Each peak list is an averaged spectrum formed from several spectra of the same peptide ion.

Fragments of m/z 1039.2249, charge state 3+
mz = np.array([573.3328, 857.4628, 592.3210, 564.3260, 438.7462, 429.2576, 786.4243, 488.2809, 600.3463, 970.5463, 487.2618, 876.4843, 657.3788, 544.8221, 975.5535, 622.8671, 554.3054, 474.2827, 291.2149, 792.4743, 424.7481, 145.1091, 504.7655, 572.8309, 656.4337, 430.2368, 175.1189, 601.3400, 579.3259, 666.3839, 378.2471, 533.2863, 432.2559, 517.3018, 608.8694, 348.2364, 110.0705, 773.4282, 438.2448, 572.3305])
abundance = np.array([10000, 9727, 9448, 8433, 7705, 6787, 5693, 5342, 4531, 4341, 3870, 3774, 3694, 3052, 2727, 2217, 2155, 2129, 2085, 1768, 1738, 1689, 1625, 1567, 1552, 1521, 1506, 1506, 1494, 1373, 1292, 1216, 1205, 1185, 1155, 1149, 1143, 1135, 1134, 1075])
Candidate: [iTRAQ4plex]-K[iTRAQ4plex]LGC[Carbamidomethyl]EVLGVSVDSQFTHLAWINTPR
Match probability: 99%
Modifications: an iTRAQ 4-plex tag on the N-terminus, an iTRAQ 4-plex tag on K1 and carbamidomethylation on C4; Matched intensity: 69%; Cleavages seen: 14 of 24; Residues whose order the peaks leave open: K1-E5, V11-D12, S13-T16, N22-P24
Ion assignments: 573.3328 is b8²⁺; 857.4628 is y7; 564.3260 is b8-H2O²⁺; 438.7462 is b5²⁺; 786.4243 is y6; 488.2809 is b6²⁺; 600.3463 is y5; 970.5463 is y8; 487.2618 is y4; 876.4843 is b5; 657.3788 is b10-H2O²⁺; 544.8221 is b7²⁺; 975.5535 is b6; 622.8671 is b9²⁺; 554.3054 is y9²⁺; 145.1091 is intact tag; 430.2368 is b5-NH3²⁺; 175.1189 is y1; 601.3400 is y5 M+1; 666.3839 is b10²⁺; 110.0705 is Imm-H; 773.4282 is b12²⁺

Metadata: Organism of origin: Plasmodium falciparum. Fragmentation used: HCD.